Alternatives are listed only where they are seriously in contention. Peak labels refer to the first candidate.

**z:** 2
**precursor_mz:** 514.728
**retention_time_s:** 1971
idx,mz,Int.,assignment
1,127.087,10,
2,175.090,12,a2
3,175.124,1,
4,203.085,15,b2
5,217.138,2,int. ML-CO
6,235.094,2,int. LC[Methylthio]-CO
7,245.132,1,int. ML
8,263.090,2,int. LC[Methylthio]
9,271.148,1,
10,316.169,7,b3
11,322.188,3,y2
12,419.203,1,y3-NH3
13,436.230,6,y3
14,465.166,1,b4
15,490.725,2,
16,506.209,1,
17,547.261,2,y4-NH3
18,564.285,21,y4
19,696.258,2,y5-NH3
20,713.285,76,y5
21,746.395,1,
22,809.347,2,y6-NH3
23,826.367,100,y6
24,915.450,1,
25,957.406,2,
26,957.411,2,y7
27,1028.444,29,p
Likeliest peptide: AMLC[Methylthio]QNFR
Conf.: near certain
Modifications: methylthio (MMTS) blocking on C4 | Formula: C42H69N13O11S3 | Calculated monoisotopic mass: 1027.4402 Da | Backbone bonds with an ion: 6 of 7 | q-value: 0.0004 | Protein match: Carbamoyl phosphate synthase arginine-specific large chain (Tb05.6E7.720, Q57U86) | Taxon: Trypanosoma brucei | Precursor neutral mass: 1027.441 Da | Residues whose order the peaks leave open: F7-R8

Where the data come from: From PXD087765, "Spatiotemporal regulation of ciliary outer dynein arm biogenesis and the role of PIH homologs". Species of origin: Trypanosoma brucei. Experimental condition: genotype: PIH1D1 RNAi knockdown. The peptides result from digestion with trypsin. Analysis was carried out on TripleTOF 5600.